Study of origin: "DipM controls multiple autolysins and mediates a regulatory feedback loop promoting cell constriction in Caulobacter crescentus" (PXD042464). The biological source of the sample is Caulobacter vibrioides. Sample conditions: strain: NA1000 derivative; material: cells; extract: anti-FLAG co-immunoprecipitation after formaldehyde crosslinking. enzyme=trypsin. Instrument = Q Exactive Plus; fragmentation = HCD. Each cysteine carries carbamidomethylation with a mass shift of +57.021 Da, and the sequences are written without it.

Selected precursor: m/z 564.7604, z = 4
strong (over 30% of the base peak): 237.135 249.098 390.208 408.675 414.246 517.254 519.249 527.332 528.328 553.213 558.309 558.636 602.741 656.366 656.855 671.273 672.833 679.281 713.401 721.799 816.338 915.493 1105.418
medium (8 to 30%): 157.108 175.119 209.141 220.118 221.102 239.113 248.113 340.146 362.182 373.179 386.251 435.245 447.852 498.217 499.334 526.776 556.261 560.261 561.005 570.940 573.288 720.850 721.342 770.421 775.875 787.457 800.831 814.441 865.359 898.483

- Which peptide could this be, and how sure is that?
  RTGVLEGTTHVCEHCEGTGR - 0.99

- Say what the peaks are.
  b(4) at 414.246 | y(4) at 390.208 | b(5) at 527.332 | y(11)++ at 671.273 | y(6) at 679.281 | b(7) at 713.401 | y(10)++ at 602.741 | y(9) at 1105.418 | y(5) at 519.249 | b(6) at 656.366 | y(9)++ at 553.213 | y(12)++ at 721.799 | y(7)++ at 408.675 | b(9) at 915.493 | y(7) at 816.338 | internal HV at 237.135 | b(8) at 814.441 | y(1) at 175.119 | parent-H2O++++ at 560.261 | a(5) at 499.334 | internal TH-H2O at 221.102 | y(11)+++ at 447.852 | internal TH at 239.113 | y(15)++ at 865.359 | b(13)++ at 720.850 | internal HV-CO at 209.141 | y(6)++ at 340.146 | a(4) at 386.251 | y(14)++ at 800.831 | y(4)-NH3 at 373.179 | y(1)-H2O at 157.108 | b(10)++ at 526.776

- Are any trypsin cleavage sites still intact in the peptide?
  Cleavage did not occur after R1; the total is 1.

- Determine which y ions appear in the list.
  y1, y4, y5, y6, y7, y9, y10, y11, y12, y14 and y15.